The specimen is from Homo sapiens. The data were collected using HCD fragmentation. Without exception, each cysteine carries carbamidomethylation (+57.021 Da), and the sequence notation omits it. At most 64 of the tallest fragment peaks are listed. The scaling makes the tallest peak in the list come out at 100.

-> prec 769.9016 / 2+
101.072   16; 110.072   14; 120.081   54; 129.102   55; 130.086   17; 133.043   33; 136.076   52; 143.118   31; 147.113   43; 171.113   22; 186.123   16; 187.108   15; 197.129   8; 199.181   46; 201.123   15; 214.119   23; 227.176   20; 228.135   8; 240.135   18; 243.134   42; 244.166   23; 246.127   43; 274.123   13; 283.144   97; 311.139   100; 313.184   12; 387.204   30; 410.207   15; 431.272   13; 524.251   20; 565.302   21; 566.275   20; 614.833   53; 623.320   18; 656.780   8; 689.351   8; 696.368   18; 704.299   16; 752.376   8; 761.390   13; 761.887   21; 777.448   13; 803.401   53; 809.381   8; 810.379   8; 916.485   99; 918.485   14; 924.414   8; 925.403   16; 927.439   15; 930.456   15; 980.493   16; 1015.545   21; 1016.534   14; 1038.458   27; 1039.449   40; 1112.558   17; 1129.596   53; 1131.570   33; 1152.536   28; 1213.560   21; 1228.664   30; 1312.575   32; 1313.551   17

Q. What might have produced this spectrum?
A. FYVNVLNEEQRK [confident]

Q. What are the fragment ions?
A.
311.139  b2+
916.485  y7+
283.144  a2+
129.102  y1-H2O+
120.081  imm. F
1129.596  y9+
803.401  y6+
614.833  y10++
136.076  imm. Y
147.113  y1+
1228.664  y10+
214.119  internal VN
1015.545  y8+
565.302  y9++
761.887  precursor-NH3++ iso1
524.251  b4+
623.320  b5+
696.368  y11++
130.086  y1-NH3+
186.123  internal VN-CO
101.072  imm. Q
410.207  b3+
761.390  precursor-NH3++
431.272  y3+
313.184  internal VNV
689.351  y5+
228.135  internal LN